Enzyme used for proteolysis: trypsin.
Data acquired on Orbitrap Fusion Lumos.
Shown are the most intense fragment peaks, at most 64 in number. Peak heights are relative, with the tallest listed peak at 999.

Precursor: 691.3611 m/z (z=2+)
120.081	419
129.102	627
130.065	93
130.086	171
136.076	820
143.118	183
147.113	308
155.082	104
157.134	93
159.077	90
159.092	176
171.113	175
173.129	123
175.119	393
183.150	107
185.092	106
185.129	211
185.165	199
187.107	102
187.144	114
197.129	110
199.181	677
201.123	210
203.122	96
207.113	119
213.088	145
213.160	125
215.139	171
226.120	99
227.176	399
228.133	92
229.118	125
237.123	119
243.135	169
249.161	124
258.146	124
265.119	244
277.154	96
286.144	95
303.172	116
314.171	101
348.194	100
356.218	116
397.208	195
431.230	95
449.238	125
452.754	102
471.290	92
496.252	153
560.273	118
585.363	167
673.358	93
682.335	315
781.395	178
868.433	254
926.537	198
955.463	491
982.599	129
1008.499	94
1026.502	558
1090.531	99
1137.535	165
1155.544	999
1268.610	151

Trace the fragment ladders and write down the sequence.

The precursor has m/z 691.3611 and charge 2+, which gives a neutral mass of 1380.708 Da.

The y series is read from the C-terminus and starts from water plus a proton (19.018):
y1 175.119: +156.101 = R
y(n) 496.252: +321.133 = an unread stretch
y(n) 682.335: +186.083 = W
y(n) 781.395: +99.060 = V
y(n) 868.433: +87.038 = S
y(n) 955.463: +87.030 = S
y(n) 1026.502: +71.039 = A
y(n) 1155.544: +129.042 = E
From the final y ion to the whole peptide (MH+): 226.17 = a gap consistent with L/I + L/I

b ladder, read from the N-terminal end, beginning with a proton (1.007):
b2 227.176: +226.169 = a gap consistent with L/I + L/I
b3 356.218: +129.042 = E

Putting the steps together: {226.169}EASSVW{321.133}R. This is not a full sequence.

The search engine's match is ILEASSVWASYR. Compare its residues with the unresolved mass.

The gap of 226.169 is IL, calculated 226.168.
The gap of 321.133 is ASY, calculated 321.132.
Whole peptide: calculated 1380.704 Da, measured 1380.708.

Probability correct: 99%
What each peak is:
y1 +R	175.119
y4 +ASY	496.252
y5 +W	682.335
y6 +V	781.395
y7 +S	868.433
y8 +S	955.463
y9 +A	1026.502
y10 +E	1155.544
b2 +IL	227.176
b3 +E	356.218
y9-H2O	1008.499
y10-H2O	1137.535
a2	199.181
internal AS	159.077
internal SV	187.107
internal LE-CO	215.139
internal LE	243.135
internal LEA	314.171
imm. Y	136.076
imm. W	159.092